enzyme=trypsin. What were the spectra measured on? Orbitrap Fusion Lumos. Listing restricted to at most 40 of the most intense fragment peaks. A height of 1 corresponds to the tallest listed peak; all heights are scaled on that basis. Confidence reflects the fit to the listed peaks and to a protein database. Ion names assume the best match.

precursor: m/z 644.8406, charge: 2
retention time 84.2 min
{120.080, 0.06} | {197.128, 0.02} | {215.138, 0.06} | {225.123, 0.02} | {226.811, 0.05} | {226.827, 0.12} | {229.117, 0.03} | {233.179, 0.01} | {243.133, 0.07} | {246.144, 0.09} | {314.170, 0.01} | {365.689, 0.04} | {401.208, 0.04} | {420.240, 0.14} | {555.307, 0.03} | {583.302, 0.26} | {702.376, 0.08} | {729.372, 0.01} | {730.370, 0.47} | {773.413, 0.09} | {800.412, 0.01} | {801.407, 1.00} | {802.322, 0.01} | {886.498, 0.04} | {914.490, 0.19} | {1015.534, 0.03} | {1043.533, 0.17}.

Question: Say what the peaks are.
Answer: 246.144 y2 +LN | 420.240 b1 +[+304.2071]-D | 583.302 b2 +Y | 730.370 b3 +F | 801.407 b4 +A | 914.490 b5 +I | 1043.533 b6 +E | 229.117 y2-NH3 | 555.307 a2 | 702.376 a3 | 773.413 a4 | 886.498 a5 | 1015.534 a6 | 215.138 internal IE-CO | 225.123 internal IE-H2O | 243.133 internal IE | 314.170 internal AIE | 120.080 imm. F

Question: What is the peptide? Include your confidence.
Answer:
- [+304.2071]-DYFAIELN (confidence 99%)

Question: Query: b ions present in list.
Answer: b1, b2, b3, b4, b5 and b6.

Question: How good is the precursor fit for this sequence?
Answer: The calculated m/z comes out at 644.8409, for an error of -0.4 ppm.